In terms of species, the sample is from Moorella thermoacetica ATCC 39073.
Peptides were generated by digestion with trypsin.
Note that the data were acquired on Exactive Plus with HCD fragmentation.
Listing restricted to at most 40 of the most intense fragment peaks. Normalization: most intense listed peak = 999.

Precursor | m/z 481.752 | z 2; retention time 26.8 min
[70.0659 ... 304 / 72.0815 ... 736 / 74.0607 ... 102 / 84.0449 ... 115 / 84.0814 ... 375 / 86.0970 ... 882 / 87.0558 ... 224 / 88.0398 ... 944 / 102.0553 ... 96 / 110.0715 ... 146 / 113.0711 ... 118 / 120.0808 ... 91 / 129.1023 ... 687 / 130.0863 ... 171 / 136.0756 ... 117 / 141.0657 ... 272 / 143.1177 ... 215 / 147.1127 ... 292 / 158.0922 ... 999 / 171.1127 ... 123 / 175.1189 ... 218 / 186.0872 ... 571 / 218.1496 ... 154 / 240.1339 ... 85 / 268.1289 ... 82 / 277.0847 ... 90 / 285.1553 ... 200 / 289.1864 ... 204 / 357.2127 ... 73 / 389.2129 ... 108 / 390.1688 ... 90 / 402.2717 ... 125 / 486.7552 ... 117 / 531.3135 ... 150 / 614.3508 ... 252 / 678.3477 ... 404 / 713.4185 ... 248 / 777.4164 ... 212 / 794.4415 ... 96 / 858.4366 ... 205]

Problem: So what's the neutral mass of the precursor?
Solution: 961.489 Da = 2 × (m/z − 1.00728).

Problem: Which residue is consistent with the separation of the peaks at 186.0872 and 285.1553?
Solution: gap=99.0681; residue=valine (V); residue mass=99.0684

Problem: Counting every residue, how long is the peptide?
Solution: Peptide length = 9 residues.

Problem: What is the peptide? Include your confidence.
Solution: NAVM(ox)ELAAK
Est. probability: 99%

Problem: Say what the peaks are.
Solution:
imm V	72.0815
imm E-H2O	84.0449
imm K-NH3	84.0814
imm L/I	86.0970
a1	87.0558
imm E	102.0553
y1-H2O	129.1023
y1-NH3	130.0863
internal AV-CO	143.1177
y1	147.1127
a2	158.0922
internal AV	171.1127
b2	186.0872
y2	218.1496
b3-NH3	268.1289
internal M(ox)E	277.0847
b3	285.1553
y3	289.1864
y7-CH4SO(2+)	357.2127
y7(2+)	389.2129
internal M(ox)EL	390.1688
y4	402.2717
y5	531.3135
y6-CH4SO	614.3508
y6	678.3477
y7-CH4SO	713.4185
y7	777.4164

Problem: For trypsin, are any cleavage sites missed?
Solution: No missed sites.

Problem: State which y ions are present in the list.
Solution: y1, y2, y3, y4, y5, y6 and y7.